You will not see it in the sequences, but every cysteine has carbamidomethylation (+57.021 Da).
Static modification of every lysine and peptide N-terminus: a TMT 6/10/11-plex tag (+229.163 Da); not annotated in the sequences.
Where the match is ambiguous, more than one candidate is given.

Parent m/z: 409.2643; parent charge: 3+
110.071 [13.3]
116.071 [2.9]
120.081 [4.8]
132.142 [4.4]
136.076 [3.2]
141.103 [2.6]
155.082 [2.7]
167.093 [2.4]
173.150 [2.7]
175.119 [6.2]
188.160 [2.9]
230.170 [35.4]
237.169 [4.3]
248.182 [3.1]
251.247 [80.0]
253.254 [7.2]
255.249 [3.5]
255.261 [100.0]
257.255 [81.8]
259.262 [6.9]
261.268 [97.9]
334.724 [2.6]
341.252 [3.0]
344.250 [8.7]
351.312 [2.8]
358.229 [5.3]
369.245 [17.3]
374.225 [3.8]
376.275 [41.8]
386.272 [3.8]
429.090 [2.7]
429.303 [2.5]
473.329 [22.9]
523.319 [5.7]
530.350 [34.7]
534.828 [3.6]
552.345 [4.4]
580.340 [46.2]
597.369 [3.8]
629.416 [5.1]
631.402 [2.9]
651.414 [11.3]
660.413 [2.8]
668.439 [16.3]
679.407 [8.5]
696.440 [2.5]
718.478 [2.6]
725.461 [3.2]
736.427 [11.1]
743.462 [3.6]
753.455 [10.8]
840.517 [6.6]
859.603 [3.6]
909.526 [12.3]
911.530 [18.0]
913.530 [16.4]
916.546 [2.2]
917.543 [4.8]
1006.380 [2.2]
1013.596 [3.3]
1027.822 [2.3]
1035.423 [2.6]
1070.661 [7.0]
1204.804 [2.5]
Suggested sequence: RPGGVGPK [99%]
Precursor error: +0.2 ppm
Matched intensity: 31%
Bonds covered: 6 of 7
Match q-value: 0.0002
Protein match: Uncharacterized protein (MGAL_10B070317, A0A8B6DZP0)
Residues: 5-12
Taxon: Mytilus galloprovincialis
Precursor neutral mass: 1224.771 Da
Assignments: 230.170 = tag ion | 237.169 = y2++ | 376.275 = y1 | 386.272 = b1 | 473.329 = y2 | 523.319 = b3-NH3 | 530.350 = y3 | 580.340 = b4-NH3 | 597.369 = b4 | 629.416 = y4 | 668.439 = a5 | 679.407 = b5-NH3 | 696.440 = b5 | 725.461 = a6 | 736.427 = b6-NH3 | 743.462 = y6 | 753.455 = b6 | 840.517 = y7

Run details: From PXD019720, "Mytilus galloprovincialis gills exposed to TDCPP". The sample derives from Mytilus galloprovincialis. Digestion of the proteins employed trypsin. Measurements were performed with LTQ Orbitrap Elite as the instrument.